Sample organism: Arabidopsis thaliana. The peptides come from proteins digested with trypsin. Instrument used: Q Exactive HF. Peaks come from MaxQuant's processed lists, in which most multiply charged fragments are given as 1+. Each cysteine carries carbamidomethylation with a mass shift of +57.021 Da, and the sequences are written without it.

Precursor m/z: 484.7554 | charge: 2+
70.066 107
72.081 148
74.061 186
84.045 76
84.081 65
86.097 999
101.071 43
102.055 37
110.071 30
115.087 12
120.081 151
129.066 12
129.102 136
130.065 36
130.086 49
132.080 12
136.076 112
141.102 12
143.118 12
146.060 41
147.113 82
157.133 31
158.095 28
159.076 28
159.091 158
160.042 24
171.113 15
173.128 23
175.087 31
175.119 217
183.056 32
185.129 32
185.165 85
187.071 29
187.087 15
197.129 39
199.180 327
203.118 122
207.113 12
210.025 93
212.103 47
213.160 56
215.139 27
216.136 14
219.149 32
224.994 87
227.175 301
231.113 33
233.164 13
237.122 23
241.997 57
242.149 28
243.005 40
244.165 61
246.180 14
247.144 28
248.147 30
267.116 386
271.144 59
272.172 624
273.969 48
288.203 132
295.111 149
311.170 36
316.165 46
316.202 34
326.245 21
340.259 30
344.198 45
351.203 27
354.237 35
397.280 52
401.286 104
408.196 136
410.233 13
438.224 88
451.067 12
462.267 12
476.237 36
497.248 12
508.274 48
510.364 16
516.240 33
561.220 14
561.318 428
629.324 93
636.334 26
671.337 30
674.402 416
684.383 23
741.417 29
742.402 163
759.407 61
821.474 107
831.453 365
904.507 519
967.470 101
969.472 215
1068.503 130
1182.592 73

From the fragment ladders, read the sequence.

From precursor m/z 484.7554 and charge 2+, the neutral mass comes to 967.496 Da.

y series, C-terminal residue first, counted from water plus a proton (19.018):
y1 175.119: +156.101 = R
y2 288.203: +113.084 = L/I
y3 401.286: +113.083 = L/I
y4 561.318: +160.032 = C(+57.02)
y5 674.402: +113.084 = L/I
y6 821.474: +147.072 = F
Delta mass, final y ion to intact peptide (MH+): 147.03 = M(+15.99)

Reading the b ions from the N-terminus, with a proton (1.007) as the start:
b2 295.111: +294.104 = a gap that may be F + M(+15.99), or M + Y (this step gives no order)
b3 408.196: +113.085 = L/I

Match = M[+15.9949]FLCILR, mass (calc.) = 967.498 Da. The mass differences alone cannot distinguish L from I.

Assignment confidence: confident, 99%
Fragment ions: 175.12 y1 +R, 288.20 y2 +L, 401.29 y3 +I, 561.32 y4 +C, 674.40 y5 +L, 821.47 y6 +F, 295.11 b2 +M[+15.9949]F, 408.20 b3 +L, 158.10 y1-NH3, 231.11 b2-CH4SO, 344.20 b3-CH4SO, 267.12 a2, 86.10 immonium L/I, 120.08 immonium F